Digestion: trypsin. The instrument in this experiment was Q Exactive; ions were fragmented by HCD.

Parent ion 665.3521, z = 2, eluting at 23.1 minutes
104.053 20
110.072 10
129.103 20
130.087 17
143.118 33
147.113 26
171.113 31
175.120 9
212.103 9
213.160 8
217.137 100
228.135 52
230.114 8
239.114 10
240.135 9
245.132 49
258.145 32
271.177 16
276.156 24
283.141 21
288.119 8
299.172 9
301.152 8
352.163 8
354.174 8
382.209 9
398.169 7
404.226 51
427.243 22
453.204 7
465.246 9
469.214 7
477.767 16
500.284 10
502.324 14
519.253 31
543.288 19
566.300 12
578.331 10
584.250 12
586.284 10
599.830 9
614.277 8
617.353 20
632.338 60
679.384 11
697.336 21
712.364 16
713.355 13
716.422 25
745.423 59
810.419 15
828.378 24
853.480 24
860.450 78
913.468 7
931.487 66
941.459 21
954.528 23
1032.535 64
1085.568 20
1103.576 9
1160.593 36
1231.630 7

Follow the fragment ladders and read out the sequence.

The precursor has m/z 665.3521 and charge 2+, which gives a neutral mass of 1328.690 Da.

We read the y series from the C-terminus, starting from water plus a proton (19.018):
y1 147.113: +128.095 = K
y2 276.156: +129.043 = E
y4 502.324: +226.168 = possibly L/I + L/I
y5 617.353: +115.029 = D
y6 716.422: +99.069 = V
y7 853.480: +137.058 = H
y8 954.528: +101.048 = T
y9 1085.568: +131.040 = M
Last y ion to whole peptide (MH+): 244.13 = a gap that may be F + P, or L/I + M (this step gives no order)

b ions read from the N-terminal end; the starting point is a proton (1.007):
b2 245.132: +244.125 = a gap that may be F + P, or L/I + M (this step gives no order)
b(n) 614.277: +369.145 = a gap of unknown composition
b(n) 713.355: +99.078 = V
b(n) 828.378: +115.023 = D
b(n) 941.459: +113.081 = L/I
Subtract the last b ion from the whole peptide (MH+, less water): 370.23 = a gap of unknown composition

Across the two ladders, b 941.459 to the complement of y 276.156: 113.09 = L/I

So far the sequence reads <gap 244.125>MTHVDLLEK, with masses in place of the unread parts. Read L as L or I.

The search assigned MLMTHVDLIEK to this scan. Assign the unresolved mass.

ML accounts for the 244.125 gap (calc. 244.125).
Peptide mass: 1328.683 Da (calculated).

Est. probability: 99%
Explained peaks:
| m/z | ion |
|---|---|
| 104.053 | M immonium |
| 110.072 | H immonium |
| 129.103 | y1-H2O |
| 130.087 | y1-NH3 |
| 147.113 | y1 |
| 217.137 | a2 |
| 245.132 | b2 |
| 258.145 | y2-H2O |
| 276.156 | y2 |
| 352.163 | int(HVD) |
| 427.243 | y7++ |
| 465.246 | int(HVDL) |
| 477.767 | y8++ |
| 502.324 | y4 |
| 543.288 | y9++ |
| 599.830 | y10++ |
| 614.277 | b5 |
| 617.353 | y5 |
| 713.355 | b6 |
| 716.422 | y6 |
| 828.378 | b7 |
| 853.480 | y7 |
| 913.468 | a8 |
| 941.459 | b8 |
| 954.528 | y8 |
| 1085.568 | y9 |
Further peaks fit a co-eluting peptide: VAGATADILDAASR, charge 2, m/z 665.85; its peaks: b2 171.113, y1 175.120, b3 228.135, b4 299.172, y4 404.226, y5 519.253, b7 586.284, y6 632.338, y7 745.423, y8 860.450, y9 931.487, y10 1032.535, y11 1103.576, y12 1160.593, y13 1231.630